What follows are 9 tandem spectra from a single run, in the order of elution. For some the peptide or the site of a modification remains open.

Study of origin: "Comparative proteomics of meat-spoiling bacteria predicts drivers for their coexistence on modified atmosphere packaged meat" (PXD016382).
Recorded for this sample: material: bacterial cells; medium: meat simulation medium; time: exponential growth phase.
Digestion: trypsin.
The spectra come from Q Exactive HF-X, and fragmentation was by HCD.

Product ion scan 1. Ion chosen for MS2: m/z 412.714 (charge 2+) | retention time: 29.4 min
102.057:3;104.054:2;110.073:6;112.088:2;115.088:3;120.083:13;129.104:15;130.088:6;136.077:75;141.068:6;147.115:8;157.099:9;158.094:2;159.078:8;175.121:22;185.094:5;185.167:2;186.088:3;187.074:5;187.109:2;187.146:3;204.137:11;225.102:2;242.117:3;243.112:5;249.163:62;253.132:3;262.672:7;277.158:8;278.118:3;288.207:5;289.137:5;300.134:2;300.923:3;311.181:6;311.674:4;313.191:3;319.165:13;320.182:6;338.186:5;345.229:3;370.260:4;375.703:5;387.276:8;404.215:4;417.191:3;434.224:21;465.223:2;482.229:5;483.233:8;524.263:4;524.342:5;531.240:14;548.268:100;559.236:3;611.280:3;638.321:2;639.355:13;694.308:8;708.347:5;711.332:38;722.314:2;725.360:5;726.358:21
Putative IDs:
1. LYNGAMR (fair, 75%)
Ion assignments: 104.054 -> immonium M, 112.088 -> immonium R-17, 136.077 -> immonium Y, 158.094 -> y1-17, 175.121 -> y1, 243.112 -> internal NGA, 249.163 -> a2, 277.158 -> b2, 278.118 -> internal YN, 289.137 -> y2-17, 434.224 -> y4, 531.240 -> y5-17, 548.268 -> y5, 694.308 -> y6-17, 711.332 -> y6

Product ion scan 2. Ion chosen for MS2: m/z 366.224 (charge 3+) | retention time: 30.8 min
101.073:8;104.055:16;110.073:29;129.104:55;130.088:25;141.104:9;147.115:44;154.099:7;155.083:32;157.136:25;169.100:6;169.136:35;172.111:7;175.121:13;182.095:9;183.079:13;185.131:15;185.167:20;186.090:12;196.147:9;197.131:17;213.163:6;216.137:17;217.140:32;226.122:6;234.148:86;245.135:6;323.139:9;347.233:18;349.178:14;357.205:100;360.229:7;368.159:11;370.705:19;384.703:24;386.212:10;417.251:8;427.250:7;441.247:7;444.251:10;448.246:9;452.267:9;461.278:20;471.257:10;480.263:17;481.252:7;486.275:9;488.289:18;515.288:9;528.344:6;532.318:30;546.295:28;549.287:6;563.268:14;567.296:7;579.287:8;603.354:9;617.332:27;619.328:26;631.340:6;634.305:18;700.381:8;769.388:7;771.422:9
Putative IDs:
1. LVIAGDGPARK (tentative, 50%)
Ion assignments: 129.104 -> y1-18, 130.088 -> y1-17, 147.115 -> y1, 185.167 -> a2, 213.163 -> b2, 386.212 -> y8^2+, 700.381 -> y7, 771.422 -> y8

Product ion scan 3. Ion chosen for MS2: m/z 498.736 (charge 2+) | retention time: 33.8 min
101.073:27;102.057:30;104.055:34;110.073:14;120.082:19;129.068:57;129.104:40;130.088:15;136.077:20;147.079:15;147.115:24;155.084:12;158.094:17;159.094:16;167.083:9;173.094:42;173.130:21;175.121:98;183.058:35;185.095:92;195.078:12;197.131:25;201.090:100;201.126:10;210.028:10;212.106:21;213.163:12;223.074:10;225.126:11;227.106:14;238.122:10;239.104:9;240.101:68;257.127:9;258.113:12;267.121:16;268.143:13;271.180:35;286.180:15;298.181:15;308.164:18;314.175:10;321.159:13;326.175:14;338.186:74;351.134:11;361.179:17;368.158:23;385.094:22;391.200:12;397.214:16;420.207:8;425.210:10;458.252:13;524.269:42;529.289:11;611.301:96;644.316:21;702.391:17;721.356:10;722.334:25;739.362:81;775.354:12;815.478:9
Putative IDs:
1. EQQSWYR (good, 95%)
Theoretical neutral mass: 995.4461 Da
Cleavages seen: 5 of 6
Ion assignments: 101.073 -> immonium Q, 102.057 -> a1, 136.077 -> immonium Y, 158.094 -> y1-17, 159.094 -> immonium W, 175.121 -> y1, 240.101 -> b2-18, 258.113 -> b2, 321.159 -> y2-17, 338.186 -> y2, 361.179 -> y5-18^2+, 368.158 -> b3-18, 425.210 -> y6-18^2+, 524.269 -> y3, 611.301 -> y4, 721.356 -> y5-18, 722.334 -> y5-17, 739.362 -> y5

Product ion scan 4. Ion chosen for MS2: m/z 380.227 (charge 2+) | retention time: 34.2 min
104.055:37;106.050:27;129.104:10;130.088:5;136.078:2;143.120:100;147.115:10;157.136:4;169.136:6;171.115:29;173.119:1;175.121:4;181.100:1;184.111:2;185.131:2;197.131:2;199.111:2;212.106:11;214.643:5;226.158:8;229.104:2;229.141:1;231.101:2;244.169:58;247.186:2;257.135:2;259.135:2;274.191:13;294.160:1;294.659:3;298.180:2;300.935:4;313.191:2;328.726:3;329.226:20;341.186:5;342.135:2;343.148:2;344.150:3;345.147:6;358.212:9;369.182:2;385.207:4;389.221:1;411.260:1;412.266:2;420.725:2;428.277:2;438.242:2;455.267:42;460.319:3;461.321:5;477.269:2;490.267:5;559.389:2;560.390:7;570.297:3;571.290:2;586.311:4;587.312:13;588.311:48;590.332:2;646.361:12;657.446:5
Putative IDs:
1. LGVTDVR (fair, 80%)
Ion assignments: 143.120 -> a2, 171.115 -> b2, 175.121 -> y1, 274.191 -> y2, 389.221 -> y3, 490.267 -> y4, 646.361 -> y6

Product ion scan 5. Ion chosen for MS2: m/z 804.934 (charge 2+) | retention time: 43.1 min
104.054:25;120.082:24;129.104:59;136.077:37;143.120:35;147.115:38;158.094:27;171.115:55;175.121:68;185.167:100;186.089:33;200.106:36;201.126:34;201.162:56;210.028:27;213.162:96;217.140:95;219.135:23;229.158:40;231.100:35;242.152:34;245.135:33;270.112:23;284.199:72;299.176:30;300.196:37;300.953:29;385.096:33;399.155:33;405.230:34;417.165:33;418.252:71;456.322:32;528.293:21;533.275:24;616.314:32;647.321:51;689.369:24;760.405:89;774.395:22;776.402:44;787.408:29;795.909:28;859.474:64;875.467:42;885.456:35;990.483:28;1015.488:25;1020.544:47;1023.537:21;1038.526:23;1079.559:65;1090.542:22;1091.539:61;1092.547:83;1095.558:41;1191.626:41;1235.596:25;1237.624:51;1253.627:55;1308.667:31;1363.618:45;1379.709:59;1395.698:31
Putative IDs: unknown

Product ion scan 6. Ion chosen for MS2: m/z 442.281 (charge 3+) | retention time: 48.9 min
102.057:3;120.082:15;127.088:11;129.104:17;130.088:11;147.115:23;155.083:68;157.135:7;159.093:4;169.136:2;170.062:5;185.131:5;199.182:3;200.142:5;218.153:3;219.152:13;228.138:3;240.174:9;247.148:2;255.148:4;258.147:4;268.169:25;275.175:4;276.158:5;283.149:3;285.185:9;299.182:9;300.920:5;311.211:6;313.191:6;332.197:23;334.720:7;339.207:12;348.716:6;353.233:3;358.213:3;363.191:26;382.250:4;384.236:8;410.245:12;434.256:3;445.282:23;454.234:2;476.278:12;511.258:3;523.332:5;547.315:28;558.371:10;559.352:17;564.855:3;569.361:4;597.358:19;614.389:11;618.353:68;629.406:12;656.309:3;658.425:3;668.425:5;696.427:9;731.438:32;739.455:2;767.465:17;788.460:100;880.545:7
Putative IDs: no reliable match

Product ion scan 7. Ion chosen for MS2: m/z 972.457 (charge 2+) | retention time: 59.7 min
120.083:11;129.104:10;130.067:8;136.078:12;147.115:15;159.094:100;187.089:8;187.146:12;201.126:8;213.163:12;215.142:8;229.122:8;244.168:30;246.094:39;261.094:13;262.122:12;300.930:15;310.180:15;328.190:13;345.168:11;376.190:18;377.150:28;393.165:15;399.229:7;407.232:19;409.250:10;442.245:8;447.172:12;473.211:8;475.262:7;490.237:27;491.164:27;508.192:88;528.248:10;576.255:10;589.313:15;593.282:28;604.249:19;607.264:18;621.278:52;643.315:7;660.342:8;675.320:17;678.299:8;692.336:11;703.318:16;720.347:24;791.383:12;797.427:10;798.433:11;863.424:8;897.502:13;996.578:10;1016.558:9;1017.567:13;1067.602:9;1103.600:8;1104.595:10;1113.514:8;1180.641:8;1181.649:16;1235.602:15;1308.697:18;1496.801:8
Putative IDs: none found

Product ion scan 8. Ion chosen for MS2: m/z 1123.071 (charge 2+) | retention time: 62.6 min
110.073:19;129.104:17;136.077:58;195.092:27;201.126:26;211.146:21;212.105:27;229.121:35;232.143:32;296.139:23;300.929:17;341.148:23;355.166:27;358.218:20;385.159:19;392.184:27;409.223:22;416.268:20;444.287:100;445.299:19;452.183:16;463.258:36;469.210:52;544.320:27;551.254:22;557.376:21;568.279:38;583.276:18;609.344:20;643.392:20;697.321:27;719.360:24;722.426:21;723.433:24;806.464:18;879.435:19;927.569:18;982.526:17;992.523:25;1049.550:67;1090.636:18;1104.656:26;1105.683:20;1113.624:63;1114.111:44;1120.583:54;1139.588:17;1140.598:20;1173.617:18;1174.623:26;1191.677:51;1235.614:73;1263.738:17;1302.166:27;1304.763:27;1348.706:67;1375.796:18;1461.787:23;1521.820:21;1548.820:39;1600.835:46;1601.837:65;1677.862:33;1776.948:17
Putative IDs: unidentified

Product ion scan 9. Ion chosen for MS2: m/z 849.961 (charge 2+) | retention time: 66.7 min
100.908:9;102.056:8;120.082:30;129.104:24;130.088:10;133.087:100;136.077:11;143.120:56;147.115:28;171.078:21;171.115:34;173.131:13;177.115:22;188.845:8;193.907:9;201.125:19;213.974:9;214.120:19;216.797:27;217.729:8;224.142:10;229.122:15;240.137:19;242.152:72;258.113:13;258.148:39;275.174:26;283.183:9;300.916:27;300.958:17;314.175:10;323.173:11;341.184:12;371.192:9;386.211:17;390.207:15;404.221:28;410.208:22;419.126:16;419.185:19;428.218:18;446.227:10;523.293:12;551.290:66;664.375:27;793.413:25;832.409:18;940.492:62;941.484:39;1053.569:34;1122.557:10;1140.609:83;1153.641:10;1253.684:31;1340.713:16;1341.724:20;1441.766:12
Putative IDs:
1. GLSTSLSLFELFEQK (firm, 99%)
Theoretical neutral mass: 1697.8876 Da
Cleavages seen: 13 of 14
Taxon: Leuconostoc gelidum
Ion assignments: 102.056 -> immonium E, 120.082 -> immonium F, 129.104 -> y1-18, 130.088 -> y1-17, 143.120 -> a2, 147.115 -> y1, 171.115 -> b2, 173.131 -> internal LS-28, 201.125 -> internal LS, 240.137 -> b3-18, 258.113 -> internal EQ, 258.148 -> b3, 275.174 -> y2, 341.184 -> b4-18, 386.211 -> y3-18, 390.207 -> internal LFE, 404.221 -> y3, 428.218 -> b5-18, 446.227 -> b5, 551.290 -> y4, 664.375 -> y5, 793.413 -> y6, 940.492 -> y7, 1053.569 -> y8, 1140.609 -> y9, 1253.684 -> y10, 1340.713 -> y11, 1341.724 -> y11 iso1, 1441.766 -> y12